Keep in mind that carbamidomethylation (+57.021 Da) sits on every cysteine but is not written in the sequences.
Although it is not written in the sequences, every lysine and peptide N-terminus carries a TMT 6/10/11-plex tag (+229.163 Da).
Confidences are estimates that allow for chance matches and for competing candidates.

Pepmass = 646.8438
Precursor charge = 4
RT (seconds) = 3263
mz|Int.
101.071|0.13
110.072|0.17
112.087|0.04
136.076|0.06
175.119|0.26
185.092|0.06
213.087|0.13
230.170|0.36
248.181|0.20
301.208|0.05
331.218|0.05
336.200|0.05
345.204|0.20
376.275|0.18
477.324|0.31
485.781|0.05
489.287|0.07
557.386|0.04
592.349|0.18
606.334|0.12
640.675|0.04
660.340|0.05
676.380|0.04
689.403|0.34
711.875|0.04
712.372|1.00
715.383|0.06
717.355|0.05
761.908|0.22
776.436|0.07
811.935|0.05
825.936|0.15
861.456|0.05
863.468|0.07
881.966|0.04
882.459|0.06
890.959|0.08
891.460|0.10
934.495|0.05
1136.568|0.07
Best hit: ATSPEVRPGSPDVQASSPDTK (confidence 99%)
Formula: C104[13C]8H184N28[15N]2O39
Monoisotopic mass: 2583.3546 Da
Mass error: -3.3 ppm
Share of listed intensity explained: 73%
Backbone bonds with an ion: 14 of 20
Organism: Bos taurus
Measured neutral mass: 2583.346 Da
Explained peaks: 101.071 = Q immonium; 112.087 = R-NH3 immonium; 185.092 = SP internal; 213.087 = PD internal; 230.170 = cleaved tag; 301.208 = b1; 336.200 = y4-H2O^2+; 345.204 = y4^2+; 376.275 = y1; 477.324 = y2; 485.781 = b7^2+; 489.287 = b3; 592.349 = y3; 606.334 = b10^2+; 689.403 = y4; 712.372 = b12^2+; 715.383 = b5; 761.908 = b13^2+; 776.436 = y5; 825.936 = b14^2+; 861.456 = b15^2+; 863.468 = y6

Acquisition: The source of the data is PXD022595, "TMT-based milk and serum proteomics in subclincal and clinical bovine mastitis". Organism: Bos taurus. Experimental condition: material: serum. Proteolysis: trypsin. The mass spectrometer used for acquisition was Q Exactive.